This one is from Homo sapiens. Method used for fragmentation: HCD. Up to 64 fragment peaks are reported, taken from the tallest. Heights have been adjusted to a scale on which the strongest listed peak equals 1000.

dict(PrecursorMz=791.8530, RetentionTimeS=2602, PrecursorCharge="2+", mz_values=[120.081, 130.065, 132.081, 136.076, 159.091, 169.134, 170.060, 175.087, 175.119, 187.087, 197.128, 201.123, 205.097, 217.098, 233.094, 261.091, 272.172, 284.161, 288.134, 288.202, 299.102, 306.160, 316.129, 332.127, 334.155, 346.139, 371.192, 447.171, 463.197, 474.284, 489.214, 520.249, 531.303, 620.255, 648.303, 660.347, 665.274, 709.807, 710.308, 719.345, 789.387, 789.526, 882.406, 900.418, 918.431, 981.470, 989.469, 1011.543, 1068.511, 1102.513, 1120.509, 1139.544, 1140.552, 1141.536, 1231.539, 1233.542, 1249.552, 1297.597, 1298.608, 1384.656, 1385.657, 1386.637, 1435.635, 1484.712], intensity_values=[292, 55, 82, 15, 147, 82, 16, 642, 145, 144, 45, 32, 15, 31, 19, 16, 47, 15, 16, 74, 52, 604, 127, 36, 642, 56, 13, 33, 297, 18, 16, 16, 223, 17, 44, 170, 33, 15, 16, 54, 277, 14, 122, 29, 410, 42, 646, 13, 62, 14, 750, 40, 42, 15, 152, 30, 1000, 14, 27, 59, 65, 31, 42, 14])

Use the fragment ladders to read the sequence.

In neutral form, the 2+ precursor at m/z 791.8530 has a mass of 1581.691 Da.

y ladder (C-terminus first), start = water + proton (19.018):
y1 175.119: +156.101 = R
y2 288.202: +113.083 = L/I
y3 474.284: +186.082 = W
y4 531.303: +57.019 = G
y5 660.347: +129.044 = E
y6 789.387: +129.040 = E
y7 918.431: +129.044 = E
y8 989.469: +71.038 = A
y9 1120.509: +131.040 = M
y10 1249.552: +129.043 = E
y11 1435.635: +186.083 = W
Spacing between the final y ion and MH+: 147.06 = F

b series | from N-terminus | start H+ (1.007):
b2 334.155: +333.148 = tentatively F + W, order unknown
b3 463.197: +129.042 = E
b5 665.274: +202.077 = tentatively A + M, or D + S, or T + T, order unknown

Record: peptide FWEMAEEEGWIR, matched; mass 1581.692 Da, calculated. Caveat: nothing in these steps tells L from I.

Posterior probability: 99%
Peaks accounted for: F immonium (120.081) | W immonium (159.091) | y1 (175.119) | internal EM-28 (233.094) | internal EM (261.091) | internal WE-28 (288.134) | y2 (288.202) | a2 (306.160) | internal WE (316.129) | internal EMA (332.127) | b2 (334.155) | internal WEM (447.171) | b3 (463.197) | y3 (474.284) | y4 (531.303) | y5 (660.347) | b5 (665.274) | y11-17^2 (709.807) | y11-17^2 isotope (710.308) | y6 (789.387) | y7-18 (900.418) | y7 (918.431) | y8 (989.469) | y9 (1120.509) | y10-18 (1231.539) | y10 (1249.552) | y11 (1435.635)